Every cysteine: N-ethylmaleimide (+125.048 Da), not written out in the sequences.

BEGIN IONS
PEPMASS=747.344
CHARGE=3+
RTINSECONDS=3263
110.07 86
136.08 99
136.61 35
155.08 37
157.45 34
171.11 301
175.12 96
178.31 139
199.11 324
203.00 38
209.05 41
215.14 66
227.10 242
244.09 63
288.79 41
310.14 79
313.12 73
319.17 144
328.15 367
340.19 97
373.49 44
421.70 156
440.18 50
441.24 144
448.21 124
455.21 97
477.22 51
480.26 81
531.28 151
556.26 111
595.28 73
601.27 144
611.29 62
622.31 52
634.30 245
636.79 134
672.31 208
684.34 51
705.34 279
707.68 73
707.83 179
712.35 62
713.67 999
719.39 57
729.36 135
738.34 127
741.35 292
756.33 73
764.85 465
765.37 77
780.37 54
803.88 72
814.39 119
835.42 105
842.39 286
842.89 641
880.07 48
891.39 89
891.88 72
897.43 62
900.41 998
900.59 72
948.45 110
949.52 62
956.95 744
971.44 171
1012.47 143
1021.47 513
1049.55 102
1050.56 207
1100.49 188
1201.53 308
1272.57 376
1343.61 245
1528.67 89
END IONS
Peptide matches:
- TPELDGVNAAATEEHAWEGSR (0.99)
Modifications: none; Formula: C94H142N28O36; Share of listed intensity explained: 81%; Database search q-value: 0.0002; Protein's organism: Rhodotorula toruloides; Measured neutral mass: 2239.010 Da; Order not fixed by the main ion series: G19-S20
Ions assigned: imm. H 110.07 | a2 171.11 | y1 175.12 | b2 199.11 | int PE 227.10 | b3-H2O 310.14 | y3 319.17 | b3 328.15 | int PEL 340.19 | y7^2+ 421.70 | b4 441.24 | y4 448.21 | int PELD 455.21 | y8-H2O^2+ 477.22 | b5 556.26 | b6-H2O 595.28 | y10^2+ 601.27 | y5 634.30 | y11^2+ 636.79 | y12^2+ 672.31 | y6 705.34 | y13^2+ 707.83 | b7 712.35 | y20^3+ 713.67 | p-H2O^3+ 741.35 | y14-NH3^2+ 756.33 | y14^2+ 764.85 | b16^2+ 803.88 | y15^2+ 814.39 | y7 842.39 | y16^2+ 842.89 | y17-H2O^2+ 891.39 | b9 897.43 | y17^2+ 900.41 | y18^2+ 956.95 | y8 971.44 | y19-H2O^2+ 1012.47 | y19^2+ 1021.47 | y9 1100.49 | y10 1201.53 | y11 1272.57 | y12 1343.61 | y14 1528.67

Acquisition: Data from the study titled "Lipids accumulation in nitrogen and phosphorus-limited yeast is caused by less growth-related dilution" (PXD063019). The study's record names Yarrowia lipolytica and Rhodotorula toruloides. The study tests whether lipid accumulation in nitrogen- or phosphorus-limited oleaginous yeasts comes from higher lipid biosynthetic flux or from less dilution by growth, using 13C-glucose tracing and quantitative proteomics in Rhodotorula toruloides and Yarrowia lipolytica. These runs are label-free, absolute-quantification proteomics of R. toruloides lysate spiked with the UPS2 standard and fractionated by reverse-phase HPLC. Conditions of this sample: strain: IFO0880; material: cells; method: label-free data-dependent acquisition, Orbitrap Fusion Lumos. Proteolysis: trypsin. Fragmentation used: HCD.